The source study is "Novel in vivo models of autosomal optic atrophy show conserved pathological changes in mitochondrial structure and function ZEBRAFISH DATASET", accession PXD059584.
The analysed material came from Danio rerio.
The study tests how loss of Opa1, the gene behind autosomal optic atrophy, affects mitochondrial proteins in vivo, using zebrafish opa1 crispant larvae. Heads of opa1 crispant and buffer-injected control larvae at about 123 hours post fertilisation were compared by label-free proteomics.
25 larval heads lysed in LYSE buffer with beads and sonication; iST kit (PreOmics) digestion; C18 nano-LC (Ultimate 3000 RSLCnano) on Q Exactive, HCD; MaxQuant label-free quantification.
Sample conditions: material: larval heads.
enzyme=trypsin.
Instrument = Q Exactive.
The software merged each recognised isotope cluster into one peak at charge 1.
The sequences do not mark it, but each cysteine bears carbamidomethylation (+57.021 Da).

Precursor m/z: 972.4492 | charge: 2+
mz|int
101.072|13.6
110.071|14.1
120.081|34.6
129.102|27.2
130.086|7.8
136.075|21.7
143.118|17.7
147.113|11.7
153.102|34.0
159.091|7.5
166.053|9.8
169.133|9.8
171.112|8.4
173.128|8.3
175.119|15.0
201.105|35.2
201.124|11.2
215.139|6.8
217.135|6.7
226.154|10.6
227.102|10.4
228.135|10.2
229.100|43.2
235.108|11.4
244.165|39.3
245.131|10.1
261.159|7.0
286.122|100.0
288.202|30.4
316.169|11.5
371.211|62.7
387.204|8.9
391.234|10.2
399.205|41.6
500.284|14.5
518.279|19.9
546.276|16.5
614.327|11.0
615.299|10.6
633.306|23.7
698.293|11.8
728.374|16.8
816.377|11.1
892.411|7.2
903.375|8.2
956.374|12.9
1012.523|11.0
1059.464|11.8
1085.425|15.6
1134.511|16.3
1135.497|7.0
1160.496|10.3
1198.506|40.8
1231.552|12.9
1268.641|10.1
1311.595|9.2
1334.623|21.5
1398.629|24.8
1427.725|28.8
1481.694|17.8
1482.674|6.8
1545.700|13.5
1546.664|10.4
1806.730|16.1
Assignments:
m/z 120.081: F immonium
m/z 129.102: y1-H2O+
m/z 130.086: y1-NH3+
m/z 143.118: int(GI-CO)
m/z 147.113: y1+
m/z 171.112: int(GI)
m/z 173.128: int(SI-CO)
m/z 201.105: a2+
m/z 201.124: int(SI)
m/z 226.154: y2-H2O+
m/z 229.100: b2+
m/z 235.108: int(FS)
m/z 244.165: y2+
m/z 261.159: int(IF)
m/z 286.122: b3+
m/z 371.211: a4+
m/z 391.234: y3+
m/z 399.205: b4+
m/z 518.279: a5+
m/z 546.276: b5+
m/z 615.299: b6-H2O+
m/z 633.306: b6+
m/z 698.293: y5+
m/z 728.374: b7-H2O+
m/z 956.374: y7+
m/z 1085.425: y8+
m/z 1134.511: y9-CH4SO+
m/z 1198.506: y9+
m/z 1311.595: y10+
m/z 1334.623: y11-CH4SO+
m/z 1398.629: y11+
m/z 1481.694: y12-CH4SO+
m/z 1545.700: y12+
Sequences that fit:
1. PMGIFSILEEECM[+15.9949]FPK - almost certain, 99%
Modified residues: oxidation on M13 | Chemical formula: C87H134N18O26S3 | Monoisotopic mass: 1942.8879 Da | Error: -2.1 ppm | Cleavages seen: 12 of 15 | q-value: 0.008 | Observed mass: 1942.884 Da